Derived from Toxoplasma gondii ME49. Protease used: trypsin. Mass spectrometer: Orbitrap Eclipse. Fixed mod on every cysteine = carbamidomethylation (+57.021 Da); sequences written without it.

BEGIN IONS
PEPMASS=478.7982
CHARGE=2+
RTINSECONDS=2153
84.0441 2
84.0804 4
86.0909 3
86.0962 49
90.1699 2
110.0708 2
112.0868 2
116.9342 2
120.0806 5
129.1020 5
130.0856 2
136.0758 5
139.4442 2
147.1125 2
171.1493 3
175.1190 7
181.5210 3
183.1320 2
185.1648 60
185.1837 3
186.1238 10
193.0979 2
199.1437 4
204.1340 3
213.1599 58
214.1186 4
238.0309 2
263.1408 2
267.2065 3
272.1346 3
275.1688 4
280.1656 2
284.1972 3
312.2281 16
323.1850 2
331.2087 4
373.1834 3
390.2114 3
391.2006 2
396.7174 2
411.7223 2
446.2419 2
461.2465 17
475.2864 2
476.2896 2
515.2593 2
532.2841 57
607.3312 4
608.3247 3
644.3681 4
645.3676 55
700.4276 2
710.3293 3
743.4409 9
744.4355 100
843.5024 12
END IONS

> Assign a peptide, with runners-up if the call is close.
IVVLAATNR, probability 99%

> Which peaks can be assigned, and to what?
- 744.44: y7
- 185.16: a2
- 213.16: b2
- 532.28: y5
- 645.37: y6
- 86.10: immonium L/I
- 461.25: y4
- 312.23: b3
- 843.50: y8
- 175.12: y1
- 199.14: int VV
- 390.21: y3
- 171.15: int VV-CO
- 284.20: int VLA
- 272.13: y2-NH3
- 373.18: y3-NH3
- 515.26: y5-NH3
- 323.19: y6^2
- 112.09: immonium R-NH3